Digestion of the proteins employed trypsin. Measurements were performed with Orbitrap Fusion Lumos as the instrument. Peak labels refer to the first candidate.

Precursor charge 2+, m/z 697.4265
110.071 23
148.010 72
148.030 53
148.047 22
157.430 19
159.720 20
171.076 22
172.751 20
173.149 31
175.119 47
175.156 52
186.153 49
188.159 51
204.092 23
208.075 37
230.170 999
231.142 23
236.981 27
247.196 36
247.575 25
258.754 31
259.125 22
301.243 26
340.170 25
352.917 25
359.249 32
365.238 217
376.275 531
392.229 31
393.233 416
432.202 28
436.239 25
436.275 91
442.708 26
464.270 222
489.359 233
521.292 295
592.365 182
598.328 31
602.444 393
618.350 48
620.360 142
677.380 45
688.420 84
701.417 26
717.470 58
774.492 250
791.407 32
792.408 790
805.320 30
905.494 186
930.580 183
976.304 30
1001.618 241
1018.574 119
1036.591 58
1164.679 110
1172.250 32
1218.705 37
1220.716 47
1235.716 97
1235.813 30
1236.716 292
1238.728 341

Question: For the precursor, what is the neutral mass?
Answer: 1392.838 Da, where the mass equals 2 times (m/z − 1.00728).

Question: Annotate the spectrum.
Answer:
m/z 376.275: y1
m/z 489.359: y2
m/z 602.444: y3
m/z 717.470: y4
m/z 774.492: y5
m/z 930.580: y7
m/z 1001.618: y8
m/z 393.233: b1
m/z 464.270: b2
m/z 521.292: b3
m/z 620.360: b4
m/z 677.380: b5
m/z 792.408: b6
m/z 905.494: b7
m/z 1018.574: b8
m/z 359.249: y1-NH3
m/z 365.238: a1
m/z 436.275: a2
m/z 592.365: a4
m/z 688.420: precursor-H2O 2+
m/z 230.170: cleaved tag

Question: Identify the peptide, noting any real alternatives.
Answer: [TMT6plex]-YAGVGDIIK[TMT6plex]
Estimated confidence: 99%

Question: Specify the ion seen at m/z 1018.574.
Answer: The peak at m/z 1018.574 is b8: the first 8 residues (YAGVGDII), charge 1+.

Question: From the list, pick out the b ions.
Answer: b1, b2, b3, b4, b5, b6, b7 and b8.